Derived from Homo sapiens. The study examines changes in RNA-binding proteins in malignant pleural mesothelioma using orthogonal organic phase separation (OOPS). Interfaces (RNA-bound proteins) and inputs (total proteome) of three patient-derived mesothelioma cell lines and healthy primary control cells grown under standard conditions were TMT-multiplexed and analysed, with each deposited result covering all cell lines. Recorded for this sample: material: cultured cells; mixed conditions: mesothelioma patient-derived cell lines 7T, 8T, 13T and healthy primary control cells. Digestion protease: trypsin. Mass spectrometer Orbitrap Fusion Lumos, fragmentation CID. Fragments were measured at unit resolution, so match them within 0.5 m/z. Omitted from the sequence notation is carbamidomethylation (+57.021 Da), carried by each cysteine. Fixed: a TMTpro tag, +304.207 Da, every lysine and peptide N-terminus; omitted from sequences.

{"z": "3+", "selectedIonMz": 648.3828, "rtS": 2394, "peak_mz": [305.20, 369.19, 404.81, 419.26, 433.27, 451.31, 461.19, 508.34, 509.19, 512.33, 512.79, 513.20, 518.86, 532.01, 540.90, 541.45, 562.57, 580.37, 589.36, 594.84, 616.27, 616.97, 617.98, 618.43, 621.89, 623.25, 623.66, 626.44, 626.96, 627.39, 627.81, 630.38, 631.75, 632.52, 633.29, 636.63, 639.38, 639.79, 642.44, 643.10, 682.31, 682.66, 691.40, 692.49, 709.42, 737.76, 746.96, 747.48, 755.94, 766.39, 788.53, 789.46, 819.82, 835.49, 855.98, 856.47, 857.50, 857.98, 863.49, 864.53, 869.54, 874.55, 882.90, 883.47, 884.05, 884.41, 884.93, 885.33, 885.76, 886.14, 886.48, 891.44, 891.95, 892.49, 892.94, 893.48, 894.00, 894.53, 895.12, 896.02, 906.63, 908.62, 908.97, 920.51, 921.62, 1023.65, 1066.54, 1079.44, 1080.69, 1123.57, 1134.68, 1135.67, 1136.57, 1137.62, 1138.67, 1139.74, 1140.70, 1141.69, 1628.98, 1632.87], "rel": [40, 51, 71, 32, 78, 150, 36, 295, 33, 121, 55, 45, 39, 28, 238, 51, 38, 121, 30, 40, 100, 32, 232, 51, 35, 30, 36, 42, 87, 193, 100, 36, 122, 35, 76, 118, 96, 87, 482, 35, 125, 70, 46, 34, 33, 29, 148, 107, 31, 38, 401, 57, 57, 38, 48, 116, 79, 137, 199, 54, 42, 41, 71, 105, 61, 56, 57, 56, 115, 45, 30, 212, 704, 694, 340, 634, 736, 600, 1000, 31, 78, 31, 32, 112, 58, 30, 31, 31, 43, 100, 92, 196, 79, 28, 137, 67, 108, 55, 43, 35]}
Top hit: KAGGTGPGEEK
Chance of being right: 0.99
Other contenders: none in contention
Elemental formula: C66[13C]21H146N16[15N]6O26 | Calculated mass: 1942.1305 Da | Bond coverage: 7 of 10 | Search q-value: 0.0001 | Source protein: Acylamino-acid-releasing enzyme (APEH, P13798) | Organism: Homo sapiens | Residues the ladder does not order: K1-A2, G3-T5
Assignments: y1 at 451.31, y2 at 580.37, y3 at 709.42, y4 at 766.39, y5 at 863.49, y6 at 920.51, y9 at 1135.67, b5 at 1023.65, b5^2+ at 512.33, b6 at 1080.69, b6^2+ at 540.90, b7^2+ at 589.36, b8^2+ at 617.98, b9^2+ at 682.31, b10^2+ at 746.96, y3-H2O at 691.40, precursor-H2O^3+ at 642.44, y5 isotope at 864.53, y6 isotope at 921.62, y9 isotope at 1136.57